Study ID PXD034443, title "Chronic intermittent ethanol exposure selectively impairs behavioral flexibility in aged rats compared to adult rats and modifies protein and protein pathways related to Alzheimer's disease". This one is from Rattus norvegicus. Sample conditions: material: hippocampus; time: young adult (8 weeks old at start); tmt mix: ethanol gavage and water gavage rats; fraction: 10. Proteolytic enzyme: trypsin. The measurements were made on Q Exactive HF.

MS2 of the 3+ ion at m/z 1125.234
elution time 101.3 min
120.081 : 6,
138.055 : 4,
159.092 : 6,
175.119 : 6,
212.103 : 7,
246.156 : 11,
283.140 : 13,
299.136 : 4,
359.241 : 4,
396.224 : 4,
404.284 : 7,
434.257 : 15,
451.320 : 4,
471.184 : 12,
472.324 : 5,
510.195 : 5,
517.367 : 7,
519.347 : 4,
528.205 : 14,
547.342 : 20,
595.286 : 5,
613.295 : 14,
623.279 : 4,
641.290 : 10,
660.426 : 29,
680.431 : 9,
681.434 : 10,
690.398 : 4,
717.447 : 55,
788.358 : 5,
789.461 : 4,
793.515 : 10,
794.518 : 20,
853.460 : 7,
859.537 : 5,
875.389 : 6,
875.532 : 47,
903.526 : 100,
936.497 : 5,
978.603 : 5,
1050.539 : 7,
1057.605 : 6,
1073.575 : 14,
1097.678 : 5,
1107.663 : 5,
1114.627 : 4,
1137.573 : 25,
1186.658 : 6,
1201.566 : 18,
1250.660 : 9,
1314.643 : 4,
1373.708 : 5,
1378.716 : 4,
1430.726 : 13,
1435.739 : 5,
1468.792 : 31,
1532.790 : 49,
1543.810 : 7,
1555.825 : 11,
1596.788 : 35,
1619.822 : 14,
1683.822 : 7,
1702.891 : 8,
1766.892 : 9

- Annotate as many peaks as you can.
  175.119 [y1 +R], 246.156 [y2 +A], 359.241 [y3 +I], 472.324 [y4 +L], 690.398 [y6 +AM[+15.9949]], 853.460 [y7 +Y], 1201.566 [y10 +SNM[+15.9949]], 1596.788 [y15], 1683.822 [y16 +S], 434.257 [b1 +[+304.2071]-E], 547.342 [b2 +I], 660.426 [b3 +I], 717.447 [b4 +G], 903.526 [b5 +W], 1057.605 [b7 +PG], 1114.627 [b8 +G], 1373.708 [b11 +SGD], 1430.726 [b12 +G], 1543.810 [b13 +I], 789.461 [y7-CH4SO], 936.497 [y8-CH4SO], 1050.539 [y9-CH4SO], 1137.573 [y10-CH4SO], 1250.660 [y11-CH4SO], 1378.716 [y13-CH4SO], 1435.739 [y14-CH4SO], 1532.790 [y15-CH4SO], 1619.822 [y16-CH4SO], 1766.892 [y17-CH4SO], 519.347 [a2], 875.532 [a5], 212.103 [PGG internal], 283.140 [PGGA internal], 299.136 [PGGS internal], 396.224 [PGGAI internal], 471.184 [PGGSGD internal], 120.081 [Imm-F], 159.092 [Imm-W]

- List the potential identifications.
  [+304.2071]-EIIGWPGGSGDGIFSPGGAISNM[+15.9949]YAM[+15.9949]LIAR
Assignment confidence: firm, 99%
Close rivals: none close

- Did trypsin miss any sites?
  Missed sites: 0.

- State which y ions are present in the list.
  y1, y2, y3, y4, y6, y7, y10, y15 and y16.